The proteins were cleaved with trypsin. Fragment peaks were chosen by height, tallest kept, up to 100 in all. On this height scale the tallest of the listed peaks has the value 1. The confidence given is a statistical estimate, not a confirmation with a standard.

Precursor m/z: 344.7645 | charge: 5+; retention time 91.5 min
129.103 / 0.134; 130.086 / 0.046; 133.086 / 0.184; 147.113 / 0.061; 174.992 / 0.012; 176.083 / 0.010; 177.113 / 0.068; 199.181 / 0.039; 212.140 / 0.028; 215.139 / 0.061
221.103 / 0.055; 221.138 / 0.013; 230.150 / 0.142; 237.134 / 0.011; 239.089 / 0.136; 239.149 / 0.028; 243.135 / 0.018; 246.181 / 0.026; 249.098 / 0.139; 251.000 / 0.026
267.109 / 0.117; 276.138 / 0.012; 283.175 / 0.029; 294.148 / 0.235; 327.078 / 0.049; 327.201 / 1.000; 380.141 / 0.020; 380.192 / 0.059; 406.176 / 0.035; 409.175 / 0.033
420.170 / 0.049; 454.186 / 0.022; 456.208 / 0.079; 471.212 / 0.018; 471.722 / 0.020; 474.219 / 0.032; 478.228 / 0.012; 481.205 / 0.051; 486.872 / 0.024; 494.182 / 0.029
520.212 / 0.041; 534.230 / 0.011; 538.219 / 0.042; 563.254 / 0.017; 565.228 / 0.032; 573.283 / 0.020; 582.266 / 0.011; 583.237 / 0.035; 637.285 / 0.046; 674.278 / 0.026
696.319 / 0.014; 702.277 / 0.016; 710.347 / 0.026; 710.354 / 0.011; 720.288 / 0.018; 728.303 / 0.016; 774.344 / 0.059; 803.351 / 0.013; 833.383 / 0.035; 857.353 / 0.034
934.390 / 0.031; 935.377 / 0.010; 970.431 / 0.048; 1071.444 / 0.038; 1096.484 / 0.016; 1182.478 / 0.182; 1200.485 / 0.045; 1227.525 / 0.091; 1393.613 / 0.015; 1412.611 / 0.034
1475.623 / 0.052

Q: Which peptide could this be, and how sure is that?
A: {"IIEHMNAHHVEDM[Oxidation]K": "high"}

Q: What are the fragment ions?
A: 129.103: y1-H2O; 130.086: y1-NH3; 147.113: y1; 199.181: a2; 230.150: y2-CH4SO; 276.138: y2-H2O; 294.148: y2; 380.192: int(IEH); 409.175: y3; 454.186: int(HMNA); 456.208: y7^2; 474.219: y4-CH4SO; 481.205: int(HVED); 520.212: y4-H2O; 538.219: y4; 637.285: y5; 674.278: y11-NH3^2; 710.347: y6-CH4SO; 774.344: y6; 1096.484: y9; 1227.525: y10; 1475.623: y12-H2O

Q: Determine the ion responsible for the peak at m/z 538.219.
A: m/z 538.219 is identified as y4, representing the last 4 residues (EDMK), charge 1+.

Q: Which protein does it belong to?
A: Heme oxygenase HugZ (hugZ, O25087, Helicobacter pylori), residues 5 to 18.